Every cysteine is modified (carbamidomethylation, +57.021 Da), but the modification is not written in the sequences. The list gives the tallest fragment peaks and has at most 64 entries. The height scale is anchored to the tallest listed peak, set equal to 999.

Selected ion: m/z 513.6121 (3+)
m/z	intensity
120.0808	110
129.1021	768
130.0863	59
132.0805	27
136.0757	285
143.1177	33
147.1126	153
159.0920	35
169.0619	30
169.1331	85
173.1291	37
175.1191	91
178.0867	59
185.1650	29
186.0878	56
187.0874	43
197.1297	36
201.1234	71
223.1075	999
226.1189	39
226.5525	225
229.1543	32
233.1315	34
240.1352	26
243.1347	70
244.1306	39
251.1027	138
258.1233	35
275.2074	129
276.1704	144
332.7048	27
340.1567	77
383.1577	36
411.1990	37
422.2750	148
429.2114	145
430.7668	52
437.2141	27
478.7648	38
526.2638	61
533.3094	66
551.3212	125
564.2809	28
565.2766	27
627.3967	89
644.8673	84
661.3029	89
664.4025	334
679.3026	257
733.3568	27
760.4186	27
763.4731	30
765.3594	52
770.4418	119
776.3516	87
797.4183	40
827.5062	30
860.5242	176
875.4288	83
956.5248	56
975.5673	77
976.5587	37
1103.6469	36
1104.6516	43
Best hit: SYGQKDPVLEFKK
Estimated confidence: 0.99
Other possibilities: nothing close
Mods: none
Intensity explained: 75%
Bonds covered: 10 of 12
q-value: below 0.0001
Source protein: Protein translocase subunit SecA (secA, H9UDU6)
Residues: 785-797
Peak labels:
120.0808	110	Imm-F
129.1021	768	y1-H2O
130.0863	59	y1-NH3
132.0805	27	unknown
136.0757	285	Imm-Y
143.1177	33	unknown
147.1126	153	y1
159.0920	35	unknown
169.0619	30	unknown
169.1331	85	internal-PV-CO
173.1291	37	unknown
175.1191	91	unknown
178.0867	59	unknown
185.1650	29	unknown
186.0878	56	internal-GQ
187.0874	43	unknown
197.1297	36	internal-PV
201.1234	71	unknown
223.1075	999	a2
226.1189	39	unknown
226.5525	225	unknown
229.1543	32	unknown
233.1315	34	unknown
240.1352	26	unknown
243.1347	70	internal-LE
244.1306	39	internal-KD
251.1027	138	b2
258.1233	35	unknown
275.2074	129	y2
276.1704	144	internal-FK
332.7048	27	y5++
340.1567	77	b6++
383.1577	36	unknown
411.1990	37	unknown
422.2750	148	y3
429.2114	145	b8-H2O++
430.7668	52	y7++
437.2141	27	unknown
478.7648	38	unknown
526.2638	61	unknown
533.3094	66	y4-H2O
551.3212	125	y4
564.2809	28	b5
565.2766	27	unknown
627.3967	89	unknown
644.8673	84	y11++
661.3029	89	b6-H2O
664.4025	334	y5
679.3026	257	b6
733.3568	27	unknown
760.4186	27	unknown
763.4731	30	y6
765.3594	52	unknown
770.4418	119	unknown
776.3516	87	b7
797.4183	40	unknown
827.5062	30	unknown
860.5242	176	y7
875.4288	83	b8
956.5248	56	unknown
975.5673	77	unknown
976.5587	37	unknown
1103.6469	36	y9
1104.6516	43	y9 iso1

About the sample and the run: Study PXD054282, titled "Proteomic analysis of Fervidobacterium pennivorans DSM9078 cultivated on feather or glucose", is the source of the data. The sample analysed here came from Fervidobacterium pennivorans DSM 9078. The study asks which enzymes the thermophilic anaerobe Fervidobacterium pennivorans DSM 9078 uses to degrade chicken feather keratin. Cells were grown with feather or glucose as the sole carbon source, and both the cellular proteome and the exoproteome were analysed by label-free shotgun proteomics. Experimental condition: strain: DSM 9078; genome: CP003260. Digestion was done with trypsin. For these measurements the instrument was Orbitrap Exploris 480.